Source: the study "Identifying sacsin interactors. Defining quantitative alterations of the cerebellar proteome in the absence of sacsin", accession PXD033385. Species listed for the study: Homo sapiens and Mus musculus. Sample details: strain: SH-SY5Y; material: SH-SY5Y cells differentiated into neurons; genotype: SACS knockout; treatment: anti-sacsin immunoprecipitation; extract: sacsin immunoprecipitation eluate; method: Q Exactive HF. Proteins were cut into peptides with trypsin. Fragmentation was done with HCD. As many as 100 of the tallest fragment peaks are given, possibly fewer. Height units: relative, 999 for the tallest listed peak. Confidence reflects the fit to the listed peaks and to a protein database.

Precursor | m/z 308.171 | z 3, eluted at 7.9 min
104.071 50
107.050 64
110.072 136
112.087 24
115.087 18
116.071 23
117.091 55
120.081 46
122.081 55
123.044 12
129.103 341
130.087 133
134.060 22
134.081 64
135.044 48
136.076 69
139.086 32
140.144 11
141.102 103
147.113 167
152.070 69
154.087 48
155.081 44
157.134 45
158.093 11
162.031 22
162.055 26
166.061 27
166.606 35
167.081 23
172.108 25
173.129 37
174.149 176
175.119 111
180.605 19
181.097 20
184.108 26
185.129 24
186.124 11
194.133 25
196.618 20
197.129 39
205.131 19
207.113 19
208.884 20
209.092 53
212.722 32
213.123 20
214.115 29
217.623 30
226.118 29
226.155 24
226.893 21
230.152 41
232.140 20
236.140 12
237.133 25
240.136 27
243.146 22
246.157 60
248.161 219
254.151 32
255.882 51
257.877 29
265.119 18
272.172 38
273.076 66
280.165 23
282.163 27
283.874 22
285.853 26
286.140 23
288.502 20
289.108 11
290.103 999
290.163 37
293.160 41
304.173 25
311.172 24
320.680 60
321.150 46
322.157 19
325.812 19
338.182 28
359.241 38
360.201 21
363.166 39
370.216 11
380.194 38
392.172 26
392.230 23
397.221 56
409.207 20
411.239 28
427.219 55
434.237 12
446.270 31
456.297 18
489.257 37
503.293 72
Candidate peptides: no peptide assigned
Measured neutral mass: 921.491 Da